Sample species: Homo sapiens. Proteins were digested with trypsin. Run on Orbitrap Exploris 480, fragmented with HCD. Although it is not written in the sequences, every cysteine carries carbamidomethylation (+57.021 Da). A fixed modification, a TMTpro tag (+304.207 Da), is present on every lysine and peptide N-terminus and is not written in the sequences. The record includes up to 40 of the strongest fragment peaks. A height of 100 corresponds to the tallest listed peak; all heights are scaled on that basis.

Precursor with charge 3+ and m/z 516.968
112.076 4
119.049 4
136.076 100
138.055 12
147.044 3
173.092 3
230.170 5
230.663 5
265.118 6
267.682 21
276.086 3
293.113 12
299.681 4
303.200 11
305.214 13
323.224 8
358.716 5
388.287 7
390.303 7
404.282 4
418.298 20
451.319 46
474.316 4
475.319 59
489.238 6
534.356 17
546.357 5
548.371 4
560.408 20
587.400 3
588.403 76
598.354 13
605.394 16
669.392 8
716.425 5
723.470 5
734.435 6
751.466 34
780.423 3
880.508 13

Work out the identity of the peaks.
- imm(Y), 136.076
- b3+, 588.403
- b2+, 475.319
- y1+, 451.319
- b4+, 751.466
- y2-CH4SO++, 267.682
- a3+, 560.408
- b1+, 418.298
- y2-CH4SO+, 534.356
- y3-CH4SO+, 605.394
- cleaved tag, 305.214
- b5+, 880.508
- y2+, 598.354
- YE internal, 293.113
- y3+, 669.392
- a1+, 390.303
- y4-CH4SO+, 734.435
- YE-CO internal, 265.118
- a4+, 723.470
- y2++, 299.681
- y4-H2O+, 780.423

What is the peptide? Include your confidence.
LGIYEAM(+15.99)K - almost certain